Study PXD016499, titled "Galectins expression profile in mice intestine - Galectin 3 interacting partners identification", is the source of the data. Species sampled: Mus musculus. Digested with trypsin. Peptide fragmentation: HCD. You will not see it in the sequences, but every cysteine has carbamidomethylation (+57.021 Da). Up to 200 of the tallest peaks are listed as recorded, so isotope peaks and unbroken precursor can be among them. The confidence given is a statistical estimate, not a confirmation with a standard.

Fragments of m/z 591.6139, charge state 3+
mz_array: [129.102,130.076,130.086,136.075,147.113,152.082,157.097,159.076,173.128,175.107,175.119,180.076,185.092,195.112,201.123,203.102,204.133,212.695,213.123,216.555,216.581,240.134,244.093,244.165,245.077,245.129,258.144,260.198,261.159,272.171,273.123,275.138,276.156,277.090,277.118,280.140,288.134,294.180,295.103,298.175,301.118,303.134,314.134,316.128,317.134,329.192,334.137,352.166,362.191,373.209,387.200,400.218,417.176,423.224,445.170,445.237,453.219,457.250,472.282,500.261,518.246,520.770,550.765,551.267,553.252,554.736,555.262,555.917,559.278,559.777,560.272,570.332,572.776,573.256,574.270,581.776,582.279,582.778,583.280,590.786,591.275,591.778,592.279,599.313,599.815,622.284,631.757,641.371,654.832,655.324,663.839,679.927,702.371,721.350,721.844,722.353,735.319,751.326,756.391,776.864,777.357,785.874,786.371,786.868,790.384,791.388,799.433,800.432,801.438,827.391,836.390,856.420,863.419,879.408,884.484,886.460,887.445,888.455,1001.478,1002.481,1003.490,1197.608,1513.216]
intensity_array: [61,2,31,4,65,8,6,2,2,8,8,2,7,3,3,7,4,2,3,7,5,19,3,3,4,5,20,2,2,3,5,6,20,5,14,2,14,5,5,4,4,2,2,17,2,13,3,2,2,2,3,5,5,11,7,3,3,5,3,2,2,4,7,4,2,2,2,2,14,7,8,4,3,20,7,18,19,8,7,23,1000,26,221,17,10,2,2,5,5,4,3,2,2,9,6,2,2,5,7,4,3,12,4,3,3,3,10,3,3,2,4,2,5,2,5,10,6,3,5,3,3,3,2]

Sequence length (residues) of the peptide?
A total of 16 residues.

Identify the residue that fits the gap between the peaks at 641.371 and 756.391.
For a gap of 115.020, the match is aspartate (D), with residue mass 115.027.

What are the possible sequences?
{"TTEDEPSEKDALQPGR": "very high"}

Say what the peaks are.
y11^2 at 599.31, y3 at 329.19, y14^2 at 785.87, y11^2 isotope at 599.82, y13^2 at 721.35, a2 at 175.11, y1 at 175.12, b2 at 203.10, y7 at 756.39, b2-18 at 185.09, y12-18^2 at 654.83, y8 at 884.48, y4 at 457.25, y6 at 641.37, y12-17^2 at 655.32, y14^2 isotope at 786.37, y14-18^2 at 776.86, y5 at 570.33, y15^2 at 836.39, y12^2 at 663.84, y14^2 2nd isotope at 786.87, y11 at 1197.61, y15-18^2 at 827.39, b3-18 at 314.13

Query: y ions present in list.
y1, y3, y4, y5, y6, y7, y8, y11, y12, y13, y14 and y15.

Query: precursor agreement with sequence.
Calculated m/z: 591.6148; error: -1.4 ppm.

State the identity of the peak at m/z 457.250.
Ion: y4. m/z: 457.250. Corresponds to the last 4 residues (QPGR), charge 1+.